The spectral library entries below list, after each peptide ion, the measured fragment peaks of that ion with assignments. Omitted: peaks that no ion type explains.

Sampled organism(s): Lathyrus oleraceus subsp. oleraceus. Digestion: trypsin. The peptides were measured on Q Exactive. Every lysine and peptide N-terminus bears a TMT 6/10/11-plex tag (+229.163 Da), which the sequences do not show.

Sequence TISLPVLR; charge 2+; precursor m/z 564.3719
158.092	188	y1-NH3
175.119	871	y1
230.170	748	whole tag
271.177	236	y2-NH3
288.203	114	y2
310.212	155	internal-LPV
467.298	239	y4-NH3
484.324	207	y4
513.323	223	b3-H2O
531.334	691	b3
616.423	156	a4
626.407	146	b4-H2O
644.418	999	b4
741.472	125	b5
1127.733	859	parent
Chance of being right: 0.99

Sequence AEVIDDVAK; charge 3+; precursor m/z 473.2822
203.066	28	internal-DD-CO
229.118	38	internal-EV
230.170	397	whole tag
231.061	30	internal-DD
273.212	65	a1
301.207	188	b1
376.275	559	y1
402.255	244	a2
430.250	949	b2
447.313	999	y2
501.323	214	a3
511.309	23	b3-H2O
529.318	855	b3
546.383	72	y3
614.406	26	a4
642.404	121	b4
661.407	25	y4
757.430	234	b5
776.438	37	y5
872.458	464	b6
Chance of being right: 0.99

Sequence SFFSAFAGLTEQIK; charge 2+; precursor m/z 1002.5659
120.081	251	imm(F)
230.170	999	whole tag
317.202	199	b1
376.276	317	y1
436.275	88	a2
464.271	137	b2
489.359	77	y2
583.343	107	a3
611.338	120	b3
698.372	172	b4
769.408	175	b5
847.509	82	y5
916.478	160	b6
1044.537	139	b8
Chance of being right: 0.99

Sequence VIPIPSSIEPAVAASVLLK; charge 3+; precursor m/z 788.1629
141.102	115	internal-PA-CO
169.097	295	internal-PA
230.170	245	whole tag
254.113	160	internal-PSS-H2O
268.165	169	internal-PAV
272.124	36	internal-PSS
301.243	82	a1
329.238	261	b1
339.202	94	internal-PAVA
376.275	469	y1
414.327	44	a2
442.322	558	b2
489.360	373	y2
514.250	93	internal-PSSIE
539.375	163	b3
602.443	350	y3
624.465	155	a4
652.459	999	b4
701.511	95	y4
836.545	68	b6
859.581	110	y6
905.565	259	b7-H2O
923.576	171	b7
930.618	106	y7
1018.646	84	b8-H2O
1036.660	101	b8
1165.703	365	b9
1197.777	83	y10
Chance of being right: 0.99

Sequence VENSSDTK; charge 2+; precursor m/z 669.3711
230.170	999	whole tag
301.244	164	a1
329.238	118	b1
376.276	203	y1
430.286	71	a2
458.281	115	b2
477.324	435	y2
592.353	54	y3
659.355	101	b4
679.385	67	y4
766.414	96	y5
861.412	220	b6
1337.726	651	parent
Chance of being right: 0.99